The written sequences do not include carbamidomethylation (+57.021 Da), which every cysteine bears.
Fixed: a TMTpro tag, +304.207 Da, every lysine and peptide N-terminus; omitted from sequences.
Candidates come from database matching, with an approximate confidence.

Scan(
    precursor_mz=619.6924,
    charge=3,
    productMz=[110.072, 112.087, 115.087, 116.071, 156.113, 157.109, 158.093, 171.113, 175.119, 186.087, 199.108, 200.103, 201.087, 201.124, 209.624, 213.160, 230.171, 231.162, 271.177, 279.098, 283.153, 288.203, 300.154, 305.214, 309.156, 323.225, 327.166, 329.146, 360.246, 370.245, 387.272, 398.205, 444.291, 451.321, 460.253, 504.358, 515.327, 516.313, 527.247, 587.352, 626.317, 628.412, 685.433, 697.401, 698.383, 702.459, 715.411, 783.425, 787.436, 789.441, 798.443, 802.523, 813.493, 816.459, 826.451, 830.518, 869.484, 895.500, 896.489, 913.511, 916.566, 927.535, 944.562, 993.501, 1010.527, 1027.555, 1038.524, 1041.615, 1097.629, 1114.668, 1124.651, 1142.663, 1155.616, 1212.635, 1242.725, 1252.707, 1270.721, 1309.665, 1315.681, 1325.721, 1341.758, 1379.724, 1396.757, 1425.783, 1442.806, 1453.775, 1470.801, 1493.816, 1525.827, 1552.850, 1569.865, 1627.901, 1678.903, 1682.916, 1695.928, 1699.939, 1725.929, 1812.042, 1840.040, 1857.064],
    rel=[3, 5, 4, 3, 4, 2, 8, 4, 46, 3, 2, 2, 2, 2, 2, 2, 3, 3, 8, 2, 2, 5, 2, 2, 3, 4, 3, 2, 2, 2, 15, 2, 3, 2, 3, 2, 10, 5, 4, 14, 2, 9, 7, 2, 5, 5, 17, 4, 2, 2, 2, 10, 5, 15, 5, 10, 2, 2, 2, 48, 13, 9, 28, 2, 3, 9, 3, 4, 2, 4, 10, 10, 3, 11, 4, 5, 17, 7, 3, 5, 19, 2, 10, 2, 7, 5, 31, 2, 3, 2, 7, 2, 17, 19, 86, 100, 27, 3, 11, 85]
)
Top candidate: RALGQNPTQAEVLR
Posterior probability: 99%
PTMs: only the fixed ones
Molecular formula: C73[13C]7H138N24[15N]2O24
Explained intensity: 64%
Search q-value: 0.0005
Taxon: Homo sapiens
Measured neutral mass: 1856.055 Da
Peptide ends: one end was not made by the enzyme
Identified fragments:
112.087: imm. R-17
157.109: y1-18
158.093: y1-17
171.113: int. LG
175.119: y1
186.087: int. GQ
199.108: int. PT
200.103: int. QA
201.087: int. AE
213.160: int. VL
231.162: b1^2+
271.177: y2-17
288.203: y2
300.154: int. AEV
305.214: intact tag
309.156: int. PTQ-18
323.225: b3^2+
327.166: int. PTQ
329.146: int. QAE
370.245: y3-17
387.272: y3
398.205: int. PTQA
504.358: a2
515.327: b2-17
516.313: y4
527.247: int. PTQAE
587.352: y5
626.317: int. PTQAEV
628.412: b3-17
685.433: b4-17
697.401: y6-18
698.383: y6-17
702.459: b4
715.411: y6
798.443: y7-18
802.523: a5
813.493: b5-17
816.459: y7
830.518: b5
895.500: y8-18
896.489: y8-17
913.511: y8
916.566: a6
927.535: b6-17
944.562: b6
1010.527: y9-17
1027.555: y9
1041.615: b7
1114.668: a8
1124.651: b8-18
1142.663: b8
1155.616: y10
1212.635: y11
1242.725: a9
1252.707: b9-18
1270.721: b9
1325.721: y12
1341.758: b10
1379.724: y13-17
1396.757: y13
1442.806: a11
1453.775: b11-17
1470.801: b11
1552.850: b12-17
1569.865: b12
1857.064: precursor

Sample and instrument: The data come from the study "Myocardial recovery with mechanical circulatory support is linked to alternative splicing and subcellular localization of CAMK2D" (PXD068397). The sample originates from Homo sapiens. The digesting enzyme was trypsin. Which instrument? Q Exactive HF-X. Fragments with a clear isotope pattern were recalculated as singly charged ions.